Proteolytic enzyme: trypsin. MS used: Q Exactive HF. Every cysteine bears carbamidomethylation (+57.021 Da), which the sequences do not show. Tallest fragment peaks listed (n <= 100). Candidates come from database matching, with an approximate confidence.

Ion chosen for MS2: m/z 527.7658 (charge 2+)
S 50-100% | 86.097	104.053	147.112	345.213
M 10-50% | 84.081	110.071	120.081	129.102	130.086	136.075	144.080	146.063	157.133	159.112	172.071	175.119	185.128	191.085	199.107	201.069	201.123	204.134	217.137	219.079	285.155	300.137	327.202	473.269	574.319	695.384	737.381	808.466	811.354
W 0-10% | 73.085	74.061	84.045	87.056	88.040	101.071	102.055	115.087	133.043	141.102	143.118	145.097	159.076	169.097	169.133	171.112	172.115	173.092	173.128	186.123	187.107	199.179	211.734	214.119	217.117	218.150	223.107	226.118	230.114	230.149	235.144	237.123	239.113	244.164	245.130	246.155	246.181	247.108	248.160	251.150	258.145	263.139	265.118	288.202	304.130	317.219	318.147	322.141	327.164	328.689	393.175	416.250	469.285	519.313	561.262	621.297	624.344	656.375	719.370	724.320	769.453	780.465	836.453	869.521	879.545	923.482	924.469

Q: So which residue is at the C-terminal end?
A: Residue: lysine (K).

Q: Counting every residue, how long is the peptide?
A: Length: 10 residues.

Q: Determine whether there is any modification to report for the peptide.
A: No, none.

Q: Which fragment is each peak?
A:
* 147.112 = y1
* 248.160 = y2
* 345.213 = y3
* 416.250 = y4
* 473.269 = y5
* 574.319 = y6
* 737.381 = y7
* 836.453 = y8
* 923.482 = y9
* 219.079 = b2
* 318.147 = b3
* 129.102 = y1-18
* 130.086 = y1-17
* 230.149 = y2-18
* 327.202 = y3-18
* 719.370 = y7-18
* 201.069 = b2-18
* 300.137 = b3-18
* 191.085 = a2
* 226.118 = int. GAP
* 230.114 = int. TGA
* 304.130 = int. YTG-18
* 322.141 = int. YTG
* 327.164 = int. TGAP
* 393.175 = int. YTGA
* 74.061 = immonium T
* 84.081 = immonium K-17
* 104.053 = immonium M
* 136.075 = immonium Y

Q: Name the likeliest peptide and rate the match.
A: MSVYTGAPTK (almost certain, 99%)

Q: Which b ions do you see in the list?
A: b2 and b3.